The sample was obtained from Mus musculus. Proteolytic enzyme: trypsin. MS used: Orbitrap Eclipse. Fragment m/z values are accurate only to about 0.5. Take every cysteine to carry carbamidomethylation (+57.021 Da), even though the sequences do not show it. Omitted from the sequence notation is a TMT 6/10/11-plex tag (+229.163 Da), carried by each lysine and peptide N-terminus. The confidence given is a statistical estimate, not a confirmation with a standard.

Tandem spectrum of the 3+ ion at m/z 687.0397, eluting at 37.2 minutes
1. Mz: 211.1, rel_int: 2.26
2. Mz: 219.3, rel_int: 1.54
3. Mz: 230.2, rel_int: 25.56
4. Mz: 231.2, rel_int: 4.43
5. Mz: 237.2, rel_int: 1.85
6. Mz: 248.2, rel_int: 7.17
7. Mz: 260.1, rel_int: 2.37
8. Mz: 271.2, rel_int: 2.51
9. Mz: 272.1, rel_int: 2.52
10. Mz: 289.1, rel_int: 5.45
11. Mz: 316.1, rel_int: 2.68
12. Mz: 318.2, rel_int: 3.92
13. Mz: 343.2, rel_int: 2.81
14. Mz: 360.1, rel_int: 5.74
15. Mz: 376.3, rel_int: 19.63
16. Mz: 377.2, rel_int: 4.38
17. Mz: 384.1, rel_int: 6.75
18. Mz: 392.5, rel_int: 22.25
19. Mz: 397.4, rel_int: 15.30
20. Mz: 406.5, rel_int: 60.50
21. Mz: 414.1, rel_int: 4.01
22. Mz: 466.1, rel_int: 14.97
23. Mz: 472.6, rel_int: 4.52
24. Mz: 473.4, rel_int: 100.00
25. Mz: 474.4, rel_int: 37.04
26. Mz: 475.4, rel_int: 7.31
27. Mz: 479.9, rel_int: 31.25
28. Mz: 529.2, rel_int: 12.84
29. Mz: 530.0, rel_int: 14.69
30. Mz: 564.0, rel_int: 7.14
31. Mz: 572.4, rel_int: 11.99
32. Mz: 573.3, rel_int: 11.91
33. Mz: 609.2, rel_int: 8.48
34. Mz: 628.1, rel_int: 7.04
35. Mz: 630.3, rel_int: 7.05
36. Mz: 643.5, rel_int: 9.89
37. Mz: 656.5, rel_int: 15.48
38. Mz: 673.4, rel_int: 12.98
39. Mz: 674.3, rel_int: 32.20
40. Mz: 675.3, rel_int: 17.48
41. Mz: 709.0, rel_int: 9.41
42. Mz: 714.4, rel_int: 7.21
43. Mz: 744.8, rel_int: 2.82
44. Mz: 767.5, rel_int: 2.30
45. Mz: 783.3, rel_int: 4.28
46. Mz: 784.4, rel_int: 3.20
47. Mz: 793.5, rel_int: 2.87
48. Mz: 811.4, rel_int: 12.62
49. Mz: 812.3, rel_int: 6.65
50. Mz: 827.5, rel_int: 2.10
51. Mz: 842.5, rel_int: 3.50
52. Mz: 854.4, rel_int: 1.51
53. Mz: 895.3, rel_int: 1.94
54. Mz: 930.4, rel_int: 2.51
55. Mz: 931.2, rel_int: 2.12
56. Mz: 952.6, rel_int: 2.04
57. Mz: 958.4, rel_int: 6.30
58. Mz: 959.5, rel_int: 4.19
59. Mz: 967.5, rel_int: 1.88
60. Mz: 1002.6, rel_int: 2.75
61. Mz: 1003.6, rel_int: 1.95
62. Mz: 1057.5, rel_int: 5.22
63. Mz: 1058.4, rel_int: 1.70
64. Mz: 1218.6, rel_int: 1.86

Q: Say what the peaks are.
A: 376.3 = y1 +K, 473.4 = y2 +P, 572.4 = y3 +V, 643.5 = y4 +A, 714.4 = y5 +A, 1002.6 = y7 +CQ, 674.3 = b4, 811.4 = b5 +H, 406.5 = b5(2+), 958.4 = b6 +F, 479.9 = b6(2+), 1057.5 = b7 +V, 529.2 = b7(2+), 609.2 = b8(2+) +C, 673.4 = b9(2+) +Q, 709.0 = b10(2+) +A, 656.5 = b4-H2O, 397.4 = b5-H2O(2+), 377.2 = y1 M+1, 474.4 = y2 M+1, 675.3 = b4 M+1, 812.3 = b5 M+1, 959.5 = b6 M+1, 1003.6 = y7 M+1, 1058.4 = b7 M+1

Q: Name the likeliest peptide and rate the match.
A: EDVTHFVCQAAVPK 0.99

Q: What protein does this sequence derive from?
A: AP-1 complex subunit gamma-like 2 (Ap1g2, O88512), residues 712 to 725.

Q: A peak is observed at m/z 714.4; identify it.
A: The identity of the m/z 714.4 peak is y5: the last 5 residues (AAVPK), charge 1+.

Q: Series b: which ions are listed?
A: b4, b5, b6, b7, b8, b9 and b10.

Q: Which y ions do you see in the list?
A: y1, y2, y3, y4, y5 and y7.